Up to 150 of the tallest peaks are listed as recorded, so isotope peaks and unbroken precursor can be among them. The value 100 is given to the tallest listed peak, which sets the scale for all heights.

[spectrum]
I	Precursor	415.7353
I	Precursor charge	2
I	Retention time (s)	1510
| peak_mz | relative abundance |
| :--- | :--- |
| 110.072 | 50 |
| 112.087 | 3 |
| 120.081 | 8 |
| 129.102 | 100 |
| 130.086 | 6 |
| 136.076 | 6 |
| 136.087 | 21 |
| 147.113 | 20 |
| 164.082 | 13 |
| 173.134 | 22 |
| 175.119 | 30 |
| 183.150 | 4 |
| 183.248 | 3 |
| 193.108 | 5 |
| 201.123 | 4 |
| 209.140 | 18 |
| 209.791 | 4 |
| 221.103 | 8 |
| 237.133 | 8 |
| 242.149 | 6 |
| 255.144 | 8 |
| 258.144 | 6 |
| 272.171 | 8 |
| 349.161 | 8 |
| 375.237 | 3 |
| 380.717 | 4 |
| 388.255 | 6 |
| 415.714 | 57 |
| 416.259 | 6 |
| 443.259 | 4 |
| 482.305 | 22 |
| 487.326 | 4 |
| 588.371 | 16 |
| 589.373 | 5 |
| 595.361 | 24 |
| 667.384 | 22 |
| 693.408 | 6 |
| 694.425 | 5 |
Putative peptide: [+26.0157]-HGQPIPR - 0.85; alternatively anything else - 0.15
Modified residues: an acetaldehyde adduct on the N-terminus | Bonds covered: 5 of 6 | Source protein: Phenylalanine-4-hydroxylase (PAH, P00439) | Organism: Homo sapiens | Observed mass: 829.456 Da
Peaks accounted for: 110.072 H immonium, 112.087 R-NH3 immonium, 136.087 a1, 164.082 b1, 175.119 y1, 193.108 a2, 221.103 b2, 255.144 y2-NH3, 272.171 y2, 349.161 b3, 482.305 y4, 667.384 y6

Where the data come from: Organism: Homo sapiens. Conditions of this sample: run type: fraction series; material: kidney cortex biopsy, pooled; fraction: gel slice 13. Enzyme used for proteolysis: trypsin. These spectra were measured on Q Exactive HF.